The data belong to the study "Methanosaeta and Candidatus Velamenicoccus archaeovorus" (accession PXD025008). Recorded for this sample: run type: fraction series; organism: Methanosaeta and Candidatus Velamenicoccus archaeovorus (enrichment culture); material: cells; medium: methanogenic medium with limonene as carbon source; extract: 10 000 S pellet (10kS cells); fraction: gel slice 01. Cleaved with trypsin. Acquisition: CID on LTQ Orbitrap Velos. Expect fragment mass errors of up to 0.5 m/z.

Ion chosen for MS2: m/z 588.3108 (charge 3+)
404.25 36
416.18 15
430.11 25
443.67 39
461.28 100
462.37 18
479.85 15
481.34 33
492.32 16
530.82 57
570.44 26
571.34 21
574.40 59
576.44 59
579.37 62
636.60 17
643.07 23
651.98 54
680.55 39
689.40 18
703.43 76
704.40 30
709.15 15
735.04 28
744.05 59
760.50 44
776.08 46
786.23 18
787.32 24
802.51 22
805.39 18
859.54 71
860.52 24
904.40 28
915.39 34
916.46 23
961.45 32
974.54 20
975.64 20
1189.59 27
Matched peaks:
ion	m/z
y5	461.28
y7	703.43
y9	859.54
y15 2+	744.05
y6	574.40
b12 2+	651.98
b13 2+	680.55
y4	404.25
b9 2+	481.34
b9	961.45
b8	904.40
y15-H2O 2+	735.04
b11	1189.59
y9 2+	430.11
y9 isotope	860.52
b7-H2O	787.32
b12-H2O 2+	643.07
y8	802.51
y5 isotope	462.37
b7	805.39
y13 2+	636.60
b4	492.32
b14 2+	709.15
y10 2+	479.85
Likeliest peptide: IYTNPDTVGVELGGSLK - almost certain, 99%
Elemental formula: C78H127N19O27
Calculated monoisotopic mass: 1761.9149 Da
Observed mass: 1761.911 Da
Residues whose order the peaks leave open: I1-Y2, T3-N4, P5-T7, S15-K17